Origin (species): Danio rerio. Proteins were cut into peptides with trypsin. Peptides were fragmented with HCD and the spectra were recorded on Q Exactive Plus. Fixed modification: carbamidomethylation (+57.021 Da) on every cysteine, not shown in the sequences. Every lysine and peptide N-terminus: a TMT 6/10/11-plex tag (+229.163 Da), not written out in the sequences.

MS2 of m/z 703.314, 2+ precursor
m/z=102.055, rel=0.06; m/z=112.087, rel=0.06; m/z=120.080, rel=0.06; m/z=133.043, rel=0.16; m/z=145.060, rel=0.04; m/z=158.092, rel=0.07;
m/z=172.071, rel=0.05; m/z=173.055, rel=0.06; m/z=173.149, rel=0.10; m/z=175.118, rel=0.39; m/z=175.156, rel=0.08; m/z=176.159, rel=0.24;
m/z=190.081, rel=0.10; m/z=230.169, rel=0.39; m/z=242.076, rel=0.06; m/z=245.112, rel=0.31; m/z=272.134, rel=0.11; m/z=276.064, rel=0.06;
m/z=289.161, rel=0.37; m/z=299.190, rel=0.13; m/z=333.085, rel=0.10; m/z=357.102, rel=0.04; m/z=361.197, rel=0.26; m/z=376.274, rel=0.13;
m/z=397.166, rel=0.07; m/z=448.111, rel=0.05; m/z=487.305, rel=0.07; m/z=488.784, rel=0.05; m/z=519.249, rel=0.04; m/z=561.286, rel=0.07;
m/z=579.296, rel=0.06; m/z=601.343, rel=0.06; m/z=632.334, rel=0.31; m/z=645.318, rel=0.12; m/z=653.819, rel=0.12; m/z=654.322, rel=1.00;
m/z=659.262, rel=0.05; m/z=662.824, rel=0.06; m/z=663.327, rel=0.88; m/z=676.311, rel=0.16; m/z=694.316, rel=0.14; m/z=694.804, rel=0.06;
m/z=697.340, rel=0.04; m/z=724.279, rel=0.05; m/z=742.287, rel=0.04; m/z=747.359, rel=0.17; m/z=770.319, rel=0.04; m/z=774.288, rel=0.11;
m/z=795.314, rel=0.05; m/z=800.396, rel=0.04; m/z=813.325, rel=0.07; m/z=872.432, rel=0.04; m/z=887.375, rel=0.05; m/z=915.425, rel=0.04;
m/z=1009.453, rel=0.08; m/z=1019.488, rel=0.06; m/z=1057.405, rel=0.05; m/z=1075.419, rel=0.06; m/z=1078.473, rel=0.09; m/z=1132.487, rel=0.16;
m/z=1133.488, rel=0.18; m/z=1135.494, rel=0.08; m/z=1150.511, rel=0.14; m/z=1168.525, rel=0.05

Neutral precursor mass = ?
Taking the proton mass 1.00728 off the m/z and then multiplying by 2 gives 1404.613 Da.

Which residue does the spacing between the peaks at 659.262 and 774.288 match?
Gap 115.026: aspartate (D), residue mass 115.027.

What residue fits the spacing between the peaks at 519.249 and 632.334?
gap=113.085; residue=leucine or isoleucine (L/I); residue mass=113.084

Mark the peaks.
102.055 -> immonium E | 112.087 -> immonium R-NH3 | 120.080 -> immonium F | 158.092 -> y1-NH3 | 175.118 -> y1 | 230.169 -> whole tag | 272.134 -> y2-NH3 | 289.161 -> y2 | 397.166 -> b1 | 519.249 -> y4 | 561.286 -> b3-H3PO4 | 632.334 -> y5 | 654.322 -> p-H3PO4 2+ | 659.262 -> b3 | 676.311 -> b4-H3PO4 | 694.804 -> p-NH3 2+ | 747.359 -> y6 | 774.288 -> b4 | 887.375 -> b5 | 1009.453 -> y8 | 1019.488 -> b7-H3PO4

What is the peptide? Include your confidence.
1. S[+79.9663]FDDLTENR	very strong, 99%

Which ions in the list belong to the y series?
y1, y2, y4, y5, y6 and y8.

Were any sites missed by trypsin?
No missed cleavages.

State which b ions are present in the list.
b1, b3, b4 and b5.

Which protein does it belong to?
Disintegrin and metalloproteinase domain-containing protein 17 (adam17b, A0ACD6B6Z0), residues 814 to 822.